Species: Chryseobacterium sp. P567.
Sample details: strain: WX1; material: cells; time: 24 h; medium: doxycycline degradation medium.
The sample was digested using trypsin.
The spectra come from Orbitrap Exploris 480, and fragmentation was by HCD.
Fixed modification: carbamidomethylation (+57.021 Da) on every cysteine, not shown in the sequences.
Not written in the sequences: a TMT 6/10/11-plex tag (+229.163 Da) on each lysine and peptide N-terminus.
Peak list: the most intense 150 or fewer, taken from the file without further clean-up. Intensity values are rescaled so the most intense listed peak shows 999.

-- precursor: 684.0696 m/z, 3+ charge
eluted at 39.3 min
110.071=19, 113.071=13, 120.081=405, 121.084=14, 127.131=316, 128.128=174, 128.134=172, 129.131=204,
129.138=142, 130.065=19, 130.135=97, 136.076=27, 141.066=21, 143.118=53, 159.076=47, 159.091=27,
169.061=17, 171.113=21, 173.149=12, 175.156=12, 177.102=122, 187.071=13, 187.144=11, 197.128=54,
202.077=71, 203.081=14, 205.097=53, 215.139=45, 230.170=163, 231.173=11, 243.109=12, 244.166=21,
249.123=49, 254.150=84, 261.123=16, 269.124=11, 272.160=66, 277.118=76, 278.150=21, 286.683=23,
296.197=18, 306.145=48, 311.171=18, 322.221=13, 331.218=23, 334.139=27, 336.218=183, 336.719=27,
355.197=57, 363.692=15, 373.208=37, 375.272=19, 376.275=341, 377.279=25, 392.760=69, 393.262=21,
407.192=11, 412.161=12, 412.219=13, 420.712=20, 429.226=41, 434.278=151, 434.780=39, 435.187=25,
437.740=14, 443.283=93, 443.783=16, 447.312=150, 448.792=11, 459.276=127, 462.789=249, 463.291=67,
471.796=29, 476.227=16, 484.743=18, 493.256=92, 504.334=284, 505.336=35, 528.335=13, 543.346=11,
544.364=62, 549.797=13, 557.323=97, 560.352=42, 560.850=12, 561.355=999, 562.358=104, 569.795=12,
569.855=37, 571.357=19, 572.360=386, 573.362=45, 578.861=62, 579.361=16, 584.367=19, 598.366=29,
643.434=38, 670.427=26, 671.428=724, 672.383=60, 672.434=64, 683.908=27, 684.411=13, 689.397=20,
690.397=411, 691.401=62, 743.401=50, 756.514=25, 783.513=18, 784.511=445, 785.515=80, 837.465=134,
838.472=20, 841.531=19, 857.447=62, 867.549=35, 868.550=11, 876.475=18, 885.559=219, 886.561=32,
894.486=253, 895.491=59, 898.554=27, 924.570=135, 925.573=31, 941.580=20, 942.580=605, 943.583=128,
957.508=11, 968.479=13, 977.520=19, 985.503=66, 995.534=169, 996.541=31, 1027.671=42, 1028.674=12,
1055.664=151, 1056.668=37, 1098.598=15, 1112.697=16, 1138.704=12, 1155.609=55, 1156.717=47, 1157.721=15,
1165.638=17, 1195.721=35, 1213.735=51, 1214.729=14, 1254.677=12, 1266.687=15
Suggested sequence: TQIVITGITGFEGGAK
Probability correct: 0.99
Monoisotopic mass: 2049.1876 Da; Precursor mass error: -0.3 ppm; Matched intensity: 79%; Bonds covered: 15 of 15; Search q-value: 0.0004; Measured neutral mass: 2049.187 Da; Peptide ends: one end was not made by the enzyme; Order taken from the database: none
Labelled peaks:
* 376.28 = y1
* 447.31 = y2
* 504.33 = y3
* 561.36 = y4
* 690.40 = y5
* 837.47 = y6
* 894.49 = y7
* 995.53 = y8
* 1165.64 = y10
* 1266.69 = y11
* 331.22 = b1
* 459.28 = b2
* 572.36 = b3
* 671.43 = b4
* 784.51 = b5
* 885.56 = b6
* 942.58 = b7
* 1055.66 = b8
* 1156.72 = b9
* 1213.74 = b10
* 543.35 = y4-18
* 672.38 = y5-18
* 876.48 = y7-18
* 977.52 = y8-18
* 867.55 = b6-18
* 924.57 = b7-18
* 1138.70 = b9-18
* 1195.72 = b10-18
* 544.36 = a3
* 643.43 = a4
* 756.51 = a5
* 1027.67 = a8
* 141.07 = TG-18 internal
* 143.12 = GI-28 internal
* 159.08 = TG internal
* 169.06 = EG-18 internal
* 171.11 = GI internal
* 177.10 = GF-28 internal
* 187.07 = EG internal
* 187.14 = IT-28 internal
* 197.13 = IT-18 internal
* 205.10 = GF internal
* 215.14 = IT internal
* 249.12 = FE-28 internal
* 254.15 = ITG-18 internal
* 272.16 = ITG internal
* 277.12 = FE internal
* 306.15 = TGF internal
* 334.14 = GFE internal
* 373.21 = TGIT internal
* 435.19 = TGFE internal
* 120.08 = imm F
* 230.17 = cleaved tag
* 127.13 = reporter
* 128.13 = reporter
* 128.13 = reporter
* 129.13 = reporter
* 129.14 = reporter
* 130.14 = reporter
* 121.08 = imm F isotope
* 231.17 = cleaved tag isotope
* 377.28 = y1 isotope
* 505.34 = y3 isotope
* 562.36 = y4 isotope
* 573.36 = b3 isotope
* 672.43 = b4 isotope
* 691.40 = y5 isotope
* 785.52 = b5 isotope
* 838.47 = y6 isotope
* 868.55 = b6-18 isotope
* 886.56 = b6 isotope
* 895.49 = y7 isotope
* 925.57 = b7-18 isotope
* 943.58 = b7 isotope
* 996.54 = y8 isotope
* 1028.67 = a8 isotope
* 1056.67 = b8 isotope
* 1157.72 = b9 isotope
* 1214.73 = b10 isotope